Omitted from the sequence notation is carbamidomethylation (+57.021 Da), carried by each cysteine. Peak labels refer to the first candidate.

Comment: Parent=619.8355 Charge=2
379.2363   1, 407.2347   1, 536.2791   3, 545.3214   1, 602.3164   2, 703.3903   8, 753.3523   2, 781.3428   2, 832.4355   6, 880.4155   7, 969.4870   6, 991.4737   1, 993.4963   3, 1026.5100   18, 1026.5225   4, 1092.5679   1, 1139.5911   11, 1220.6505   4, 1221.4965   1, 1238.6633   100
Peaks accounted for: {"precursor": 1238.6633, "y11": 1139.5911, "y7": 703.3903, "b9": 880.4155, "y9": 969.4870, "y8": 832.4355, "y10": 1026.5225, "b10": 993.4963, "b5": 536.2791, "b11": 1092.5679, "y5": 545.3214, "b4": 407.2347}
Peptide candidates:
1. VLGHEGTGEIVK (0.99)
Modifications: none
Chemical formula: C54H91N15O18
Monoisotopic mass: 1237.6667 Da
Intensity explained: 84%
Backbone bonds with an ion: 9 of 11
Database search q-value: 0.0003
Neutral mass: 1237.656 Da

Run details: Protease used: trypsin.